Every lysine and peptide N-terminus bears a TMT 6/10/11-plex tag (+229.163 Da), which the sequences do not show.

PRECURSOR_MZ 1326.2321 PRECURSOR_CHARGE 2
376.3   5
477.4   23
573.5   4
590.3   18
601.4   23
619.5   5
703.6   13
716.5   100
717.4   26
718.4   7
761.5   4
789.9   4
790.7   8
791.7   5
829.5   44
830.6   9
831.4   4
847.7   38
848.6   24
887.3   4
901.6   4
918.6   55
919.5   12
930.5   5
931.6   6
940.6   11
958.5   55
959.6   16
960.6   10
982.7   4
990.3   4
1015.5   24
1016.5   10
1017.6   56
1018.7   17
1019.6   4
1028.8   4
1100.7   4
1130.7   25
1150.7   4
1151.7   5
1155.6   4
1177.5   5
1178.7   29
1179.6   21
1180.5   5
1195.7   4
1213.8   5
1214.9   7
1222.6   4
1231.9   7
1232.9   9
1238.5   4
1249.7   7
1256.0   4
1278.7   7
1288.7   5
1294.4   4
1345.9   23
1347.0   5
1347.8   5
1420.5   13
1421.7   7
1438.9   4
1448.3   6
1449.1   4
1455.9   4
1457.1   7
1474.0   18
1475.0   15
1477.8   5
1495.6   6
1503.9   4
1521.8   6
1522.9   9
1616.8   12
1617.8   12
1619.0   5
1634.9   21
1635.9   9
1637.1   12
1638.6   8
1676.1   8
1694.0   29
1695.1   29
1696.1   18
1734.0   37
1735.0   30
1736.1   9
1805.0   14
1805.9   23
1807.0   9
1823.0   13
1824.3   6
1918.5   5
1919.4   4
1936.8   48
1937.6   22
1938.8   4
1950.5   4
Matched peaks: 376.3 = y1; 477.4 = y2; 590.3 = y3; 601.4 = b3; 703.6 = y4; 716.5 = b4; 717.4 = b4 isotope; 790.7 = y5; 791.7 = y5 isotope; 829.5 = b5; 830.6 = b5 isotope; 847.7 = y6; 848.6 = y6 isotope; 901.6 = y7-NH3; 918.6 = y7; 919.5 = y7 isotope; 930.5 = a6; 940.6 = b6-H2O; 958.5 = b6; 959.6 = b6 isotope; 1015.5 = b7; 1016.5 = b7 isotope; 1017.6 = y8; 1018.7 = y8 isotope; 1130.7 = y9; 1150.7 = a8; 1178.7 = b8; 1179.6 = b8 isotope; 1213.8 = y10-H2O; 1214.9 = y10-NH3; 1231.9 = y10; 1278.7 = a9; 1288.7 = b9-H2O; 1345.9 = y11; 1347.0 = y11 isotope; 1420.5 = b10; 1455.9 = y12-H2O; 1474.0 = y12; 1475.0 = y12 isotope; 1503.9 = b11-H2O; 1521.8 = b11; 1616.8 = b12-H2O; 1634.9 = b12; 1635.9 = b12 isotope; 1637.1 = y13; 1676.1 = y14-H2O; 1694.0 = y14; 1695.1 = y14 isotope; 1734.0 = b13; 1735.0 = b13 isotope; 1805.0 = b14; 1805.9 = y15-NH3; 1807.0 = y15-NH3 isotope; 1823.0 = y15
Likeliest peptide: ELEDLEGYQNTIVAGSLITK, very high, 99%
Chemical formula: C112[13C]8H197N25[15N]2O39
Calculated monoisotopic mass: 2650.4471 Da
Mass error: +1.0 ppm
Cleavages seen: 17 of 19
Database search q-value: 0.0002
Protein: Pre-mRNA-processing factor 40 homolog A (PRPF40A, O75400)
Residues: 214-233
Species: Homo sapiens
Observed mass: 2650.450 Da
Order not shown by the fragments: E1-E3

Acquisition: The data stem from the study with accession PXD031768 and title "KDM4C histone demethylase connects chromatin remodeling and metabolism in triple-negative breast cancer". The sample was taken from Homo sapiens. The study asks how the histone demethylase KDM4C drives growth of KDM4C-amplified basal/triple-negative breast cancer, linking histone H3 tail clipping by cathepsin L to redox metabolism. Protein cleavage by trypsin. Recorded with CID fragmentation (instrument: LTQ Orbitrap Velos). MS2 resolution: low (0.5 m/z tolerance).